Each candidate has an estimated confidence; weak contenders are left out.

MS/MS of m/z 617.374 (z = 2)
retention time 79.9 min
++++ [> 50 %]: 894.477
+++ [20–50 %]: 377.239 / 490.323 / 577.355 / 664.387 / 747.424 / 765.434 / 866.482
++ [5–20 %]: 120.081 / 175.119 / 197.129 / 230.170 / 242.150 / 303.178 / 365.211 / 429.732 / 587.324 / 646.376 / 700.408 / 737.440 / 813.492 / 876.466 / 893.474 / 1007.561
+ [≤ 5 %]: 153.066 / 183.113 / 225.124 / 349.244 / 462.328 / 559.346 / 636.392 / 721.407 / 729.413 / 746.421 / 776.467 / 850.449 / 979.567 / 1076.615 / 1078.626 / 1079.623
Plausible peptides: {"[TMT6plex]-LDEIIVFR": "fairly confident"}
Elemental formula: C55[13C]4H97N12[15N]O15; Share of listed intensity explained: 12%; Cleavages seen: 5 of 7; Protein's organism: Synechococcus elongatus; Observed mass: 1232.733 Da
Fragment matches:
120.081 imm(F)
175.119 y1
230.170 intact tag
587.324 b3
700.408 b4
776.467 y6
813.492 b5

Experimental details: The sample is from Synechococcus elongatus PCC 7942 = FACHB-805. Recorded for this sample: strain: PCC 7942; method: TMT labelling, nanoLC-MS/MS Q Exactive HF-X, HCD DDA; mixed conditions: uninduced, 2 h induced, 4 h induced degron system (3 replicates each). Digestion enzyme: trypsin.